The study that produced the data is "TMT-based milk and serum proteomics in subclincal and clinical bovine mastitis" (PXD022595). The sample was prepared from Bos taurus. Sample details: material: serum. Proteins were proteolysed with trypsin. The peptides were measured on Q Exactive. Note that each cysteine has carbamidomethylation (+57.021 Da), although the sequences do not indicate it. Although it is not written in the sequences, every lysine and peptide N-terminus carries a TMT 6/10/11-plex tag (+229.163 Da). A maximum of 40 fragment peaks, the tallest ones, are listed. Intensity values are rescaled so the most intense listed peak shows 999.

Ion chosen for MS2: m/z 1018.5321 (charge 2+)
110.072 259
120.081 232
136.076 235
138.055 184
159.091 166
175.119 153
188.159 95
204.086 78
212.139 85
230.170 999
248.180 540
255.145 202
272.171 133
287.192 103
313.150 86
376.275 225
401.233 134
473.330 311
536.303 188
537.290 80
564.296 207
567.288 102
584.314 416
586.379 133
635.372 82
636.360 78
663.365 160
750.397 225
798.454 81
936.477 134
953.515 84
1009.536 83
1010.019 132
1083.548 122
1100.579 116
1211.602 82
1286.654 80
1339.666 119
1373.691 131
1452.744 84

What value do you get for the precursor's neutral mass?
That works out to 2035.050 Da: (m/z − 1.00728) × 2.

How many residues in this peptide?
Length: 16 residues.

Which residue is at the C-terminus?
R = arginine.

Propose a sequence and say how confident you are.
GNYVSWFQQIPGSAPR
P(correct): 0.99
Other candidates: none in contention

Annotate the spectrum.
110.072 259 n/a
120.081 232 Imm-F
136.076 235 Imm-Y
138.055 184 n/a
159.091 166 Imm-W
175.119 153 y1
188.159 95 n/a
204.086 78 n/a
212.139 85 n/a
230.170 999 tag ion
248.180 540 n/a
255.145 202 y2-NH3
272.171 133 y2
287.192 103 b1
313.150 86 internal PGSA
376.275 225 n/a
401.233 134 b2
473.330 311 n/a
536.303 188 a3
537.290 80 n/a
564.296 207 b3
567.288 102 y6-NH3
584.314 416 y6
586.379 133 n/a
635.372 82 a4
636.360 78 n/a
663.365 160 b4
750.397 225 b5
798.454 81 n/a
936.477 134 b6
953.515 84 y9
1009.536 83 n/a
1010.019 132 precursor-NH3 2+
1083.548 122 b7
1100.579 116 y10
1211.602 82 b8
1286.654 80 y11
1339.666 119 b9
1373.691 131 y12
1452.744 84 b10

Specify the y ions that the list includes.
y1, y2, y6, y9, y10, y11 and y12.

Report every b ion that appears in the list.
b1, b2, b3, b4, b5, b6, b7, b8, b9 and b10.